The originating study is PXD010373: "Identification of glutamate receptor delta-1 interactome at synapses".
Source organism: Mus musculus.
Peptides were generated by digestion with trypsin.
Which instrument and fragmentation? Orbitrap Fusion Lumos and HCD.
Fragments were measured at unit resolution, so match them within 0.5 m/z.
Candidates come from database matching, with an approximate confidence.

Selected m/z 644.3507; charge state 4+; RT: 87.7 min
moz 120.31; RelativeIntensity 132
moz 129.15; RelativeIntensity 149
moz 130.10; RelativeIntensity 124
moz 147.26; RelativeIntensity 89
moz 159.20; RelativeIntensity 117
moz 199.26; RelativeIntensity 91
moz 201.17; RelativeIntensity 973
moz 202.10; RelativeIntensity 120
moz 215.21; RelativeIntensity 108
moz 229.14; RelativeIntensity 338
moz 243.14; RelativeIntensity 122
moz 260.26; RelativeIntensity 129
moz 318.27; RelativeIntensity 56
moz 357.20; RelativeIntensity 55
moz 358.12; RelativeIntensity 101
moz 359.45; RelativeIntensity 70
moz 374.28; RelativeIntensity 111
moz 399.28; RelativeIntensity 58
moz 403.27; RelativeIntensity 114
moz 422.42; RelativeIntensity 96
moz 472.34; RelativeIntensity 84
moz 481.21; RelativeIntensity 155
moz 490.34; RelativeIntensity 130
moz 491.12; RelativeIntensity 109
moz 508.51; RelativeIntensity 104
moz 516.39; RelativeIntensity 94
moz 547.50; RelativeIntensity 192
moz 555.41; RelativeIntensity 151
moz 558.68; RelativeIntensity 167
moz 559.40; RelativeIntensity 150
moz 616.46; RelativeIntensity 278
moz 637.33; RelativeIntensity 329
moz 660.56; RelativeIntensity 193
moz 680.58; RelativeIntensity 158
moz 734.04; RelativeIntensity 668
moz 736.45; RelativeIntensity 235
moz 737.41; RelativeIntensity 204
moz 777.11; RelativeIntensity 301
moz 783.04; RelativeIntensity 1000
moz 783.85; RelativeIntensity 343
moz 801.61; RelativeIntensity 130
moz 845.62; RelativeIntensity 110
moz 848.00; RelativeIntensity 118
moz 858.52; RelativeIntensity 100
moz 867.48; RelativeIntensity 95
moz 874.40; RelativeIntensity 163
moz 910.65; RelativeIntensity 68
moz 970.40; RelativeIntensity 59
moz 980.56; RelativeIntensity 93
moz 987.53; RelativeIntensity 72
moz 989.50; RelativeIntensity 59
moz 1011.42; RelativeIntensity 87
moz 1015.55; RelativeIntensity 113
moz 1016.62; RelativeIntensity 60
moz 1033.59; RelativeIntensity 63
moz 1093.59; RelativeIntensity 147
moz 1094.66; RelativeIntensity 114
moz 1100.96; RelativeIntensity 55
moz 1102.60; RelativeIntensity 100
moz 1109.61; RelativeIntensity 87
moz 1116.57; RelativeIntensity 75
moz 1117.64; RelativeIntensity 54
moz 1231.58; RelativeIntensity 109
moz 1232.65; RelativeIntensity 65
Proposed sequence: DLFSQRILELQDTGDLDVLKQK, 99%
Modified residues: none
Elemental formula: C113H188N30O38
Explained intensity: 50%
Organism: Mus musculus
Peak assignments: 120.31 is immonium F; 129.15 is y1-H2O; 147.26 is y1; 201.17 is a2; 229.14 is b2; 358.12 is b3-H2O; 374.28 is b6²⁺; 403.27 is y3; 422.42 is y7²⁺; 508.51 is y9²⁺; 516.39 is y4; 616.46 is y11²⁺; 680.58 is y12²⁺; 734.04 is y19³⁺; 783.04 is y20³⁺; 801.61 is y14²⁺; 980.56 is b17²⁺; 1015.55 is y9; 1016.62 is y9 13C; 1102.60 is b9; 1116.57 is y10; 1117.64 is y10 13C; 1231.58 is y11; 1232.65 is y11 13C